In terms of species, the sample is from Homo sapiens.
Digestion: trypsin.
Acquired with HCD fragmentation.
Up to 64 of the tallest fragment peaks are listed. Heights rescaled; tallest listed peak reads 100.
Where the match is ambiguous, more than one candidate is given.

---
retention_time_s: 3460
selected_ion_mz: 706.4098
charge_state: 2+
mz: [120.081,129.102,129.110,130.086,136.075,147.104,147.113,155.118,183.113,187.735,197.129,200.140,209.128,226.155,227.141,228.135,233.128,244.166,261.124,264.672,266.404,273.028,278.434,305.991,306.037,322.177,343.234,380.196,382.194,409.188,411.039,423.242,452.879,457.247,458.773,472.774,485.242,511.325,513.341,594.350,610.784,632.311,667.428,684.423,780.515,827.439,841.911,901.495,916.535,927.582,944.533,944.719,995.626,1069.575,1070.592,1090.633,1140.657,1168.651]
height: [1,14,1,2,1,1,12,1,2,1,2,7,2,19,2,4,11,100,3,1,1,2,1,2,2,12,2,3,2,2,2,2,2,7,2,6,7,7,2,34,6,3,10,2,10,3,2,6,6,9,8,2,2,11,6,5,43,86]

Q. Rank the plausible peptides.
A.
- (pyro)-QLPYFIRPAVPK [near certain]

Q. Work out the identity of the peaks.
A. [(244.166, "y2"), (1168.651, "b10"), (1140.657, "a10"), (594.350, "y10(2+)"), (226.155, "y2-H2O"), (129.102, "y1-H2O"), (147.113, "y1"), (322.177, "b3"), (1069.575, "b9"), (233.128, "int PY-CO"), (780.515, "y7"), (667.428, "y6"), (927.582, "y8"), (457.247, "a4"), (511.325, "y5"), (485.242, "b4"), (901.495, "b7"), (1090.633, "y9"), (261.124, "int PY"), (632.311, "b5"), (197.129, "a2"), (130.086, "y1-NH3"), (343.234, "y3"), (227.141, "y2-NH3"), (136.075, "Imm-Y"), (120.081, "Imm-F")]